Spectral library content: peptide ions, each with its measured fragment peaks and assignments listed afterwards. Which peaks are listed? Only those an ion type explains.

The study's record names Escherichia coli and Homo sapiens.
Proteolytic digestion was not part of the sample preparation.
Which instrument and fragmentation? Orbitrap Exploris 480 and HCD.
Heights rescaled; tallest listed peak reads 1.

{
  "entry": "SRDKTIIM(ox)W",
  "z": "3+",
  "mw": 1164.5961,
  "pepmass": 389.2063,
  "masses": [159.092, 187.087, 205.097, 227.113, 244.138, 285.655, 294.658, 342.195, 351.199, 352.134, 359.166, 367.872, 398.740, 407.743, 487.263, 570.299, 588.313, 673.401, 701.394, 814.487],
  "heights": [1.00, 0.06, 0.28, 0.06, 0.06, 0.05, 0.07, 0.09, 0.10, 0.05, 0.11, 0.17, 0.08, 0.10, 0.32, 0.08, 0.08, 0.09, 0.14, 0.05],
  "label": ["Imm-W", "y1-H2O", "y1", "b2-NH3", "b2", "b5-H2O++", "b5++", "b6-H2O++", "b6++", "y2", "b3", "parent-CH4SO+++", "b7-H2O++", "b7++", "b4", "b5-H2O", "b5", "a6", "b6", "b7"]
}
Reliability: confident, 99%

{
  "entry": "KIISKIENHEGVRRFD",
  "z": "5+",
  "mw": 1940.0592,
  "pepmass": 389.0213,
  "masses": [110.071, 116.034, 120.081, 134.045, 225.160, 339.175, 375.205, 385.614, 385.815, 386.016, 386.219, 439.728, 457.897, 500.596, 508.258, 529.606, 565.279, 567.303, 629.801, 686.343],
  "heights": [0.40, 0.12, 0.18, 1.00, 0.13, 0.13, 0.32, 0.48, 0.43, 0.26, 0.12, 0.30, 0.21, 0.11, 0.21, 0.40, 0.25, 0.15, 0.55, 0.50],
  "label": ["Imm-H", "y1-H2O", "Imm-F", "y1", "b2-NH3", "y8+++", "y6++", "parent-NH3^5", "parent-NH3^5 isotope", "parent-NH3^5 2nd isotope", "parent-NH3^5 3rd isotope", "y7++", "y11+++", "y12+++", "y8++", "y13+++", "y9++", "y14+++", "y10++", "y11++"]
}
Reliability: probable, 90%